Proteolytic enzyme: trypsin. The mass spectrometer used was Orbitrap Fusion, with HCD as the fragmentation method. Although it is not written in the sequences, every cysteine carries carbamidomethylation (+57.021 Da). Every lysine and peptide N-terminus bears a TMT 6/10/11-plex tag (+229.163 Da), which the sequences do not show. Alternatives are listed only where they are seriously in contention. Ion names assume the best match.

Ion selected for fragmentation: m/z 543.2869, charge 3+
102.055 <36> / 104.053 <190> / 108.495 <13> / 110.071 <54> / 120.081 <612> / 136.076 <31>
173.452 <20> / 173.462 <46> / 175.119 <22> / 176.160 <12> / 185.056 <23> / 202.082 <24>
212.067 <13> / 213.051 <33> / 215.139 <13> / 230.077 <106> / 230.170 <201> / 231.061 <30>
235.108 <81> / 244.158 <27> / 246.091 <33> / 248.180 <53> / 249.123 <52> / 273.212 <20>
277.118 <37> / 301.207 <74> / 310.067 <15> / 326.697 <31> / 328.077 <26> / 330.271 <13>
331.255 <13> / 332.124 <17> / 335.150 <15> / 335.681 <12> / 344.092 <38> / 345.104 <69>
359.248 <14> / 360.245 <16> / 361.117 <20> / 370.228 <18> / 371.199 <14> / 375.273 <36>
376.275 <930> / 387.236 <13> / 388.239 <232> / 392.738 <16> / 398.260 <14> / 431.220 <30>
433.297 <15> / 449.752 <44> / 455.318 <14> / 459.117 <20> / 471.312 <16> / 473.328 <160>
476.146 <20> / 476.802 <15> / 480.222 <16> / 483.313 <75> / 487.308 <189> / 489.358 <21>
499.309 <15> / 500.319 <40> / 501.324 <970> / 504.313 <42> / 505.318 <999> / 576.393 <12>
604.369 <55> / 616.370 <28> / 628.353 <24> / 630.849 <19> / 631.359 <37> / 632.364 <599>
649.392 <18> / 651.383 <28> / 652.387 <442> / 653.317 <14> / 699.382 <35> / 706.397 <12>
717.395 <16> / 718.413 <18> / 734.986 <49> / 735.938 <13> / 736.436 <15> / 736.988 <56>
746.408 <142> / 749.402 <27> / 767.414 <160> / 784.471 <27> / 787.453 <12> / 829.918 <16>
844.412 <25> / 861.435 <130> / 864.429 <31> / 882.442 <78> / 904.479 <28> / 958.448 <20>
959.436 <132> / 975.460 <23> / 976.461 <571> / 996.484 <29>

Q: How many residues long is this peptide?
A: 10 residues in total.

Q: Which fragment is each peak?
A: 102.055 is Imm-E | 104.053 is Imm-M | 120.081 is Imm-F | 202.082 is int ND-CO | 230.077 is int ND | 230.170 is whole tag | 231.061 is int DD | 244.158 is y2-H2O(2+) | 246.091 is int MN | 249.123 is int FE-CO | 273.212 is a1 | 277.118 is int FE | 301.207 is b1 | 326.697 is y3(2+) | 345.104 is int NDD | 359.248 is y1-NH3 | 360.245 is a2 | 361.117 is int MND | 370.228 is b2-H2O | 376.275 is y1 | 388.239 is b2 | 473.328 is a3 | 476.146 is int MNDD | 483.313 is b3-H2O | 487.308 is y2-H2O | 501.324 is b3 | 505.318 is y2 | 604.369 is a4 | 632.364 is b4 | 652.387 is y3 | 718.413 is a5 | 746.408 is b5 | 749.402 is y4-H2O | 767.414 is y4 | 844.412 is b6-NH3 | 861.435 is b6 | 864.429 is y5-H2O | 882.442 is y5 | 958.448 is b7-H2O | 959.436 is b7-NH3 | 976.461 is b7 | 996.484 is y6

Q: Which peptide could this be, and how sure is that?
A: ASLMNDDFEK (prob. 99%)

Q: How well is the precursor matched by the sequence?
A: Theory gives m/z 543.2849; the error is then +3.7 ppm.